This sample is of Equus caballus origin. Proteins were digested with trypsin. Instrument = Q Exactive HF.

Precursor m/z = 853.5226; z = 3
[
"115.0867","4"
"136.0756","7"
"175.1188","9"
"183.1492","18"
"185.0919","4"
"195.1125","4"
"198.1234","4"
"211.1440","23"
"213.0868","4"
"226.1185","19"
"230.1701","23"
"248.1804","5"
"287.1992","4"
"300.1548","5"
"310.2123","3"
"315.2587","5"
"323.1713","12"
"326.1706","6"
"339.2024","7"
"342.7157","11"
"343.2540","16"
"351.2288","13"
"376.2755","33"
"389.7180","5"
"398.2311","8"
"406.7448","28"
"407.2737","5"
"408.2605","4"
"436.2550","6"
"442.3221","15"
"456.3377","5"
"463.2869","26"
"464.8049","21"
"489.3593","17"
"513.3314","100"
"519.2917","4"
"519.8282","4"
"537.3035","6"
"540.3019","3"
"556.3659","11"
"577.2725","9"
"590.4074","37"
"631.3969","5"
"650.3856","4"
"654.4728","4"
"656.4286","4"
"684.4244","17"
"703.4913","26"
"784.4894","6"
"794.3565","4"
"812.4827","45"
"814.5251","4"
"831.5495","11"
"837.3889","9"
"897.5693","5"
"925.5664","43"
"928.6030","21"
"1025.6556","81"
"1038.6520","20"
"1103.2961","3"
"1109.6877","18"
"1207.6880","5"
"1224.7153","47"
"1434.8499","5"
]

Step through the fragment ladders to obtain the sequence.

The neutral mass calculated from the precursor m/z 853.5226 and charge 3+ is 2557.546 Da.

From the C-terminus, the y series, with water plus one proton (19.018) as its origin:
y1 376.2755: +357.2577 = K(+229.16)
y2 489.3593: +113.0838 = L/I
y3 590.4074: +101.0481 = T
y4 703.4913: +113.0839 = L/I
y5 831.5495: +128.0582 = Q
y6 928.6030: +97.0535 = P
y7 1025.6556: +97.0526 = P
Gap between the last y ion and the whole peptide (MH+): 1532.90 = a gap, left open

b series | from N-terminus | start H+ (1.007):
b1 343.2540: +342.2467 = L/I with the terminal +229.16
b2 442.3221: +99.0681 = V
b3 556.3659: +114.0438 = N
b4 684.4244: +128.0585 = Q
b5 812.4827: +128.0583 = Q
b6 925.5664: +113.0837 = L/I
b7 1038.6520: +113.0856 = L/I
b8 1109.6877: +71.0357 = A
b9 1224.7153: +115.0276 = D
b11 1434.8499: +210.1346 = perhaps L/I + P (order unknown)

The complement of y 1025.6556 lies 99.06 from b 1434.8499: V

These steps get as far as [+229.1629]-LVNQQLLAD<gap 210.1346>VPPQLTLK[+229.1629], leaving the gaps open. L stands for leucine or isoleucine, which have the same mass.

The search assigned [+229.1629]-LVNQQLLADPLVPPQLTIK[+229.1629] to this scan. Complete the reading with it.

210.1346 = PL (calculated 210.137)
Whole peptide: calculated 2557.561 Da, measured 2557.546.

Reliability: high, 99%
Labelled peaks: internal PL-28 at 183.1492, internal DP-28 at 185.0919, internal PP at 195.1125, internal PQ-28 at 198.1234, internal PL at 211.1440, internal DP at 213.0868, internal PQ at 226.1185, tag ion at 230.1701, internal LAD at 300.1548, internal PLV at 310.2123, a1 at 315.2587, internal PPQ at 323.1713, internal DPL at 326.1706, internal PQL at 339.2024, b1 at 343.2540, y1 at 376.2755, y5-18^2+ at 407.2737, internal PPQL at 436.2550, b2 at 442.3221, y6^2+ at 464.8049, y2 at 489.3593, y7^2+ at 513.3314, internal PPQLT at 537.3035, b3 at 556.3659, y3 at 590.4074, internal PPQLTI at 650.3856, a4 at 656.4286, b4 at 684.4244, y4 at 703.4913, a5 at 784.4894, b5 at 812.4827, y5-17 at 814.5251, y5 at 831.5495, a6 at 897.5693, b6 at 925.5664, y6 at 928.6030, y7 at 1025.6556, b7 at 1038.6520, b8 at 1109.6877, b9-17 at 1207.6880, b9 at 1224.7153, b11 at 1434.8499